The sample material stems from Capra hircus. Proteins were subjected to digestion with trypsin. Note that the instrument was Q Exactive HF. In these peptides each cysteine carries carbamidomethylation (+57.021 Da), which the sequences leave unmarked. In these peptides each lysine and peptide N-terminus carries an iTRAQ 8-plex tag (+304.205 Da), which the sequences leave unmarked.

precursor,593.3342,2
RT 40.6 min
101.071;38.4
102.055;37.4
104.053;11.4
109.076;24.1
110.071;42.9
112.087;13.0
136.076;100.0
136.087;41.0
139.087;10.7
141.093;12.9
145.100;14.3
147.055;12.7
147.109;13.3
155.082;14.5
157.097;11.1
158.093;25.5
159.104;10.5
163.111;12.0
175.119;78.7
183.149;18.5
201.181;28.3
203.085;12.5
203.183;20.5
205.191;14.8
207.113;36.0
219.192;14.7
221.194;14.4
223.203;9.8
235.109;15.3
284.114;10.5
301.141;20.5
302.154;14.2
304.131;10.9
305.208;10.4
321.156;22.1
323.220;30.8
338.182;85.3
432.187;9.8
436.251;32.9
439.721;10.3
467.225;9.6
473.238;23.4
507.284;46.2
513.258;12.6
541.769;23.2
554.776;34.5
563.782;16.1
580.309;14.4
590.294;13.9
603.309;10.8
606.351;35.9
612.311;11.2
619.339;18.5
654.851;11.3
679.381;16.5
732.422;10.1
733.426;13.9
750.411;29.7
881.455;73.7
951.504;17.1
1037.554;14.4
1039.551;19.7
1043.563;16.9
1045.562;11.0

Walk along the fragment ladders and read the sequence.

The uncharged mass of the precursor at m/z 593.3342 (2+) is 1184.654 Da.

For the y series, read from the C-terminus and start from water plus a proton (19.018):
y1 175.119: +156.101 = R
y2 338.182: +163.063 = Y
y3 467.225: +129.043 = E
y4 580.309: +113.084 = L/I
y5 679.381: +99.072 = V
y6 750.411: +71.030 = A
MH+ exceeds the last y ion by 435.25, corresponding to M with the terminal +304.21

We read the b series from the N-terminus, starting from a proton (1.007):
b1 436.251: +435.244 = M with the terminal +304.21
b2 507.284: +71.033 = A
b3 606.351: +99.067 = V

It matches MAVIEYR, which is 1184.653 Da by calculation. The ladders do not distinguish L from I.

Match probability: 99%
Fragment ions: [(102.06, "immonium E"), (104.05, "immonium M"), (112.09, "immonium R-NH3"), (136.08, "immonium Y"), (158.09, "y_1-NH3"), (175.12, "y_1"), (321.16, "y_2-NH3"), (338.18, "y_2"), (436.25, "b_1"), (467.23, "y_3"), (507.28, "b_2"), (580.31, "y_4"), (606.35, "b_3"), (679.38, "y_5"), (750.41, "y_6")]